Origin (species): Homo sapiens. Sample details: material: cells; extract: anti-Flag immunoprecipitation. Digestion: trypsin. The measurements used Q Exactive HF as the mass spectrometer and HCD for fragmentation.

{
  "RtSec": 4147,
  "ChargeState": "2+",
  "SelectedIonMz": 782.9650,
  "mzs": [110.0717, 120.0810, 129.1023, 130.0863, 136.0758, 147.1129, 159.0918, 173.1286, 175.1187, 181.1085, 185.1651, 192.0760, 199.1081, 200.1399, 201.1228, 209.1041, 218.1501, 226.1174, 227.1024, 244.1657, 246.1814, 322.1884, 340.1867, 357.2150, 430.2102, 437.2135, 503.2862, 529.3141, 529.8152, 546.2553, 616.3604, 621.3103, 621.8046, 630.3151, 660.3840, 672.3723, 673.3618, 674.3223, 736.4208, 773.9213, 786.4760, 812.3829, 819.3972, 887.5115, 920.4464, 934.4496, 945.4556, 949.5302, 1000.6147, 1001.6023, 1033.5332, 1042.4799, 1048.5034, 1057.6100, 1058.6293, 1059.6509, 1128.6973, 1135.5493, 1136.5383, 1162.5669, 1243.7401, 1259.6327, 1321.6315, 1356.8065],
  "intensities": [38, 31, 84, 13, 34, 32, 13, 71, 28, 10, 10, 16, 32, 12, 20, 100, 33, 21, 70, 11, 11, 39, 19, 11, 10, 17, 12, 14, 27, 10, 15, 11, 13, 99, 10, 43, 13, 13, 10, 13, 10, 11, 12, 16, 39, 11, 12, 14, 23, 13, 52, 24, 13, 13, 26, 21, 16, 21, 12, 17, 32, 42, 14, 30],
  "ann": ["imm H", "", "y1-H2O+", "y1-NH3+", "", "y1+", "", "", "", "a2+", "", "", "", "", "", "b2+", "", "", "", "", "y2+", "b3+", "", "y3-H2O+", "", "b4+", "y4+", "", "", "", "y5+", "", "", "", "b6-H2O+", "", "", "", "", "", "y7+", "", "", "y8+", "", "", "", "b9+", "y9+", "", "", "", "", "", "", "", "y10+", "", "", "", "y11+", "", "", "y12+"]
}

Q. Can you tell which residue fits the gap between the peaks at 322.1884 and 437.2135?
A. The two peaks differ by 115.0251; this matches aspartate (D), residue mass 115.0269.

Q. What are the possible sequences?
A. AHIDKLTGILQEVK - 0.90

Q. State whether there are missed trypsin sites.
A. The missed-cleavage count is 1, with no cut after K5.